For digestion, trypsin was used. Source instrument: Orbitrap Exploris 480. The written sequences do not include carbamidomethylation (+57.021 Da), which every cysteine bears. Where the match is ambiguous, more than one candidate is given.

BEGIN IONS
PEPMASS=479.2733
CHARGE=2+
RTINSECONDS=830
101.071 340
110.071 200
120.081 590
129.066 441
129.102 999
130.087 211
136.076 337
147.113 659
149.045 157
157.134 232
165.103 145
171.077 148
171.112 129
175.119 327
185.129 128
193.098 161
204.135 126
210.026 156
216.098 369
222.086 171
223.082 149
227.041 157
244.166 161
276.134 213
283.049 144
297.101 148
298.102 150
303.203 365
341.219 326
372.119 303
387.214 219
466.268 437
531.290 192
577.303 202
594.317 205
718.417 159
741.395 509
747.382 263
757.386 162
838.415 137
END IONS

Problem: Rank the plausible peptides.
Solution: LAPTYAPPK
Conf.: 98%

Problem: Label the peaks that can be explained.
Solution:
129.102 y1-18
130.087 y1-17
136.076 imm(Y)
147.113 y1
157.134 a2
185.129 b2
244.166 y2
341.219 y3
387.214 y7^2

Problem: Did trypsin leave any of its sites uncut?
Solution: Count: 0.

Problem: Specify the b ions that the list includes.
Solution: b2.

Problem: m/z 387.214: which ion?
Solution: Peak m/z 387.214 -> y7^2: the last 7 residues (PTYAPPK), charge 2+.